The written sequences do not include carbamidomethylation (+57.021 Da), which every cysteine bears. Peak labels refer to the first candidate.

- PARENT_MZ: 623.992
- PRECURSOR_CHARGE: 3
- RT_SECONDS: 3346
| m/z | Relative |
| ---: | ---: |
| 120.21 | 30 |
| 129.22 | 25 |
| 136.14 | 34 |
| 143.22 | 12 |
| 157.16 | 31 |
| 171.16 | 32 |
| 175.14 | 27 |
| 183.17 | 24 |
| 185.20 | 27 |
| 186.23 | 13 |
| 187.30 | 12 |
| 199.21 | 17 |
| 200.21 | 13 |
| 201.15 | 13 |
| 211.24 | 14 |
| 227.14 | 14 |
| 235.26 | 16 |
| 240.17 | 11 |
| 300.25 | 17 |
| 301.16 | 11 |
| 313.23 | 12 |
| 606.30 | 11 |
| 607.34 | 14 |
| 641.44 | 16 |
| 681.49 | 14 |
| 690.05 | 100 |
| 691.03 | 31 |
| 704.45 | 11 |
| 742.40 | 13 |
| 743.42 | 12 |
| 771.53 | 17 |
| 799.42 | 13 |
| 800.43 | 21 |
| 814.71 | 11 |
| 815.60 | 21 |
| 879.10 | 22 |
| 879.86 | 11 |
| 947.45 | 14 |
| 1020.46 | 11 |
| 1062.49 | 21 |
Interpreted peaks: y1 +R = 175.14, y11²⁺ = 641.44, y12²⁺ +P = 690.05, y13²⁺ +Y = 771.53, y14²⁺ +S = 814.71, y16²⁺ +GA = 879.10, b2 +LG = 171.16, y1-H2O = 157.16, y4-H2O = 607.34, a2 = 143.22, y2-H2O or y4²⁺ = 313.23, imm. F = 120.21, imm. Y = 136.14
Possible sequences:
1) LGASYPSNGGIIDFFRR [confident, 99%]
Molecular formula: C85H128N24O24 | Theoretical neutral mass: 1868.9533 Da | Cleavages seen: 7 of 16 | Protein match: Inner membrane transport protein YbaT (ybaT, P77400) | Species: Escherichia coli | Order taken from the database: S7-R16

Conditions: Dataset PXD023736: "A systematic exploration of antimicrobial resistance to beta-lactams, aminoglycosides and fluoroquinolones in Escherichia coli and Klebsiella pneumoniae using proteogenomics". Species sampled: Escherichia coli. Clinical Escherichia coli and Klebsiella pneumoniae isolates were profiled by whole genome sequencing, broth microdilution susceptibility testing and shotgun proteomics to see which antimicrobial resistance proteins can be detected by LC-MS/MS and explain resistance to beta-lactams, aminoglycosides and fluoroquinolones. Protein abundances, including porins, were compared between resistant and susceptible isolates. Sample conditions: material: cell pellet; medium: Mueller-Hinton II broth; time: overnight culture. The proteins had been digested by trypsin. Fragment spectra were generated by HCD and measured on Orbitrap Fusion Lumos. MS2 resolution: low (0.5 m/z tolerance).